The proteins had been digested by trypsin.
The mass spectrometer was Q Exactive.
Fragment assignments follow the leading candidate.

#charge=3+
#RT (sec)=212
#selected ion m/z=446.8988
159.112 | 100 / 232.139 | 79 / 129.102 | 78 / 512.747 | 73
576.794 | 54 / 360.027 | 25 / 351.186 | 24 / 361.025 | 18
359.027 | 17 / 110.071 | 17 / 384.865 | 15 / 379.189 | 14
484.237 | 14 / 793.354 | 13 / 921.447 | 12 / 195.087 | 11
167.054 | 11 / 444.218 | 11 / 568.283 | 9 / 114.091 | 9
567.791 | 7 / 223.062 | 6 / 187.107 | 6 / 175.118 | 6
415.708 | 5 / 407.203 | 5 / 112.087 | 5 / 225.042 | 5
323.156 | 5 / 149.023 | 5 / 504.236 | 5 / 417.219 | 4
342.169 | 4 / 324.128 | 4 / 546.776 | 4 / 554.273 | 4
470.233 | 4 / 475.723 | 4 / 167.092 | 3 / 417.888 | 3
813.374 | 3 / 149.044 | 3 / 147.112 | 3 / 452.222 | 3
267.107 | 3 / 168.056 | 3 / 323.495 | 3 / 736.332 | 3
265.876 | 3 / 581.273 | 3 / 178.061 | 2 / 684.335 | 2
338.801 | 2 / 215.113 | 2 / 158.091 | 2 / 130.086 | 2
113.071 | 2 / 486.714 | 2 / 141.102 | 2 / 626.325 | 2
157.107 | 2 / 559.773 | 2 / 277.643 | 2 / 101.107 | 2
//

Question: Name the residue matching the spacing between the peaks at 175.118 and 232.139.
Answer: They sit 57.021 apart, and that matches glycine (G) (residue mass 57.021).

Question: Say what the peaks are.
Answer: [(101.11, "imm K"), (110.07, "imm H"), (112.09, "imm R-17"), (157.11, "y1-18"), (158.09, "y1-17"), (159.11, "a2"), (167.09, "int GH-28"), (175.12, "y1"), (187.11, "b2"), (195.09, "int GH"), (215.11, "y2-17"), (232.14, "y2"), (267.11, "int HE"), (324.13, "int GHE"), (342.17, "y9^3+"), (351.19, "y6^2+"), (384.87, "y10^3+"), (415.71, "y7^2+"), (417.89, "y11^3+"), (444.22, "y4"), (452.22, "int KGHE"), (470.23, "int TRPD"), (475.72, "y8-17^2+"), (484.24, "y8^2+"), (504.24, "y9-17^2+"), (512.75, "y9^2+"), (554.27, "b10^2+"), (567.79, "y10-18^2+"), (568.28, "y10-17^2+"), (576.79, "y10^2+"), (626.33, "y11^2+"), (684.34, "y6-17"), (813.37, "y7-17")]

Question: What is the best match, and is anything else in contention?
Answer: SVKGHETRPDGR (confidence 99%)